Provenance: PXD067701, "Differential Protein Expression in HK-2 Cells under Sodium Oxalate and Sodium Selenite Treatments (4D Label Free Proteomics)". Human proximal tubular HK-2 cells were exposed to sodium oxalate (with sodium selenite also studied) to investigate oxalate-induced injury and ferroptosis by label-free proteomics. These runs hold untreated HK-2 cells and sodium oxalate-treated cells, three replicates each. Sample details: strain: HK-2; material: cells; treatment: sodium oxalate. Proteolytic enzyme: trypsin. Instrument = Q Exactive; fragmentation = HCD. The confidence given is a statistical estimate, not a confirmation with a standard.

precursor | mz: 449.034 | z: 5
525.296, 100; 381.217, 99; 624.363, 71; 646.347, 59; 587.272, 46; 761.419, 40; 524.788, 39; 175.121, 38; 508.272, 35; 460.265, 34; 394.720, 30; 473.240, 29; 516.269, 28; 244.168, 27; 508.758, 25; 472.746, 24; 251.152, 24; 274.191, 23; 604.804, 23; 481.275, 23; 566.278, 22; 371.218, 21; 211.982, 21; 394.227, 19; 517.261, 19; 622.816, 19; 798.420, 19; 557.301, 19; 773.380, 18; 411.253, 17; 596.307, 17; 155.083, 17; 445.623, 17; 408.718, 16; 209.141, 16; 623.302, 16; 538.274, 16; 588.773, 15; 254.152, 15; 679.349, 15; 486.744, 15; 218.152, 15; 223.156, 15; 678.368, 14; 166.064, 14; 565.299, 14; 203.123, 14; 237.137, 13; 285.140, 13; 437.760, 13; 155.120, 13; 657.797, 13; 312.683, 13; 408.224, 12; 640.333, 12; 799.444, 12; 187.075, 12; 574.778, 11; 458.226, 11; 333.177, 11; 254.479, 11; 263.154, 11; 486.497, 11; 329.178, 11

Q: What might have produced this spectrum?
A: QGIFHIHEAC(cam)SSIHVNHVR - high

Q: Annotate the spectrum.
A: y4 525.296 | y6^2+ 381.217 | y5 624.363 | y6 761.419 | y9^2+ 524.788 | y1 175.121 | y4-NH3 508.272 | b8-NH3^2+ 473.240 | y9-NH3^2+ 516.269 | b9-NH3^2+ 508.758 | b8-H2O^2+ 472.746 | HI internal 251.152 | y2 274.191 | y10^2+ 604.804 | y8^2+ 481.275 | b5-NH3 566.278 | y3-NH3 394.227 | b9^2+ 517.261 | y13^2+ 773.380 | y3 411.253 | parent-NH3^5+ 445.623 | b7-NH3^2+ 408.718 | HV-CO internal 209.141 | b10-NH3^2+ 588.773 | b6-NH3 679.349 | HI-CO internal 223.156 | b6-H2O 678.368 | b5-H2O 565.299 | HV internal 237.137 | FH internal 285.140 | y7^2+ 437.760 | y5^2+ 312.683 | b7-H2O^2+ 408.224 | y11^2+ 640.333 | y6^3+ 254.479 | y4^2+ 263.154

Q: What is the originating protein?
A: Isoform 4 of Acyl-coenzyme A thioesterase 9, mitochondrial (ACOT9, Q9Y305-4), residues 32 to 50.